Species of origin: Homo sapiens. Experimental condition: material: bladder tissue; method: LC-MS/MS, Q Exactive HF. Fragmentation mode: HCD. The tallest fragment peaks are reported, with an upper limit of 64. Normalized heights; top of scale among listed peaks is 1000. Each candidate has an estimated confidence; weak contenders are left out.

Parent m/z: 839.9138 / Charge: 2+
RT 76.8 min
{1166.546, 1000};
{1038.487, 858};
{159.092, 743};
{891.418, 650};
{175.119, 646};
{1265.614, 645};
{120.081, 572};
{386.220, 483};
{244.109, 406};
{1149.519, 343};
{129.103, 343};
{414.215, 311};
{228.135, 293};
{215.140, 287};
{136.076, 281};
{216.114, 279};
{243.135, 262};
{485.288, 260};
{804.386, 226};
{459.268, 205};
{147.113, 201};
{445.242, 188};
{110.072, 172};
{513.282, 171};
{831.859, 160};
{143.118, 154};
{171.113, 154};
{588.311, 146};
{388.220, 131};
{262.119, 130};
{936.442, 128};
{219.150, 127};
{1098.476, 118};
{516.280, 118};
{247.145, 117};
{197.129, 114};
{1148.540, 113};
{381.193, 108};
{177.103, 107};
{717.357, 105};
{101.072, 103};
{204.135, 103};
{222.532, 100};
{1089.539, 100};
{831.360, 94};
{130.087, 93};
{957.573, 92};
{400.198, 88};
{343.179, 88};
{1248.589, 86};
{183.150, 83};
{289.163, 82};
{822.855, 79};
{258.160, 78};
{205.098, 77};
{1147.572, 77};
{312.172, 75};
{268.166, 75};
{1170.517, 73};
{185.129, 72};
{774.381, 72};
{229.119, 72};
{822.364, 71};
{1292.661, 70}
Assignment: GLGWVQFSSEEGLRN - very strong, 99%
Formula: C74H111N21O24
Theoretical neutral mass: 1677.8111 Da
Matched intensity: 61%
Taxon: Homo sapiens
Order not fixed by the main ion series: G1-L2, G12-L13, R14-N15
Matched peaks:
289.163  y2
459.268  y4
588.311  y5
717.357  y6
804.386  y7
891.418  y8
1038.487  y9
1166.546  y10
1265.614  y11
171.113  b2
228.135  b3
414.215  b4
513.282  b5
1148.540  y10-H2O
1149.519  y10-NH3
1248.589  y11-NH3
143.118  a2
386.220  a4
485.288  a5
216.114  internal GW-CO
244.109  internal GW
343.179  internal GWV
101.072  imm(Q)
120.081  imm(F)
159.092  imm(W)